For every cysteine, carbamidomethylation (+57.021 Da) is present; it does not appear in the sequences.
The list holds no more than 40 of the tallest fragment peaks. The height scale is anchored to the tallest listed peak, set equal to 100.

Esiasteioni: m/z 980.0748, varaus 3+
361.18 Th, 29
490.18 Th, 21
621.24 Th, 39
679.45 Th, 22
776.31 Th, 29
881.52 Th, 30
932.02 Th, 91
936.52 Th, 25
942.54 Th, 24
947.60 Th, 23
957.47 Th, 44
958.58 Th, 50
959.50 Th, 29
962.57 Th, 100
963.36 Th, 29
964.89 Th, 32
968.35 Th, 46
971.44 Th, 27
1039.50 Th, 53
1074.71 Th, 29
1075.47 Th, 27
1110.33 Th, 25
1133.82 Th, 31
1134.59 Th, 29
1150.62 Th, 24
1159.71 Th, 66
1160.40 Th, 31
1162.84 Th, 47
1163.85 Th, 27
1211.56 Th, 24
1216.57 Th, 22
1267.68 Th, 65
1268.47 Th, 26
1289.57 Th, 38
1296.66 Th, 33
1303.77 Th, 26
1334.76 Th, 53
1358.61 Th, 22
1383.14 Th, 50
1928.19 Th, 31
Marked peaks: y_2 +WR at 361.18, y_3 +E at 490.18, y_4 +M at 621.24, y_10^2 at 679.45, y_13^2 +FQE at 881.52, y_14^2 +T at 932.02, y_17^2 +ALT at 1074.71, y_18^2 +A at 1110.33, b_20^2 at 1159.71, b_22^2 +ME at 1289.57, b_9-H2O at 957.47, b_11-NH3 at 1160.40, b_20-H2O^2 at 1150.62
First choice: ESQNTCAALTTFQECDM[Oxidation]SNLMEWR
Probability correct: 90%
Modified residues: oxidation on M17
Molecular formula: C119H184N34O45S4
Calculated monoisotopic mass: 2937.2038 Da
Intensity explained: 33%
Backbone bonds with an ion: 8 of 23
Order not shown by the fragments: E1-C6, A8-T10, F12-E14, C15-L20, W23-R24

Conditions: Sample species: Magallana gigas. Sample conditions: material: gill mitochondria; extract: phosphoprotein-enriched mitochondrial proteins. Enzyme: trypsin. Low-resolution MS/MS; allow 0.5 m/z on fragment masses.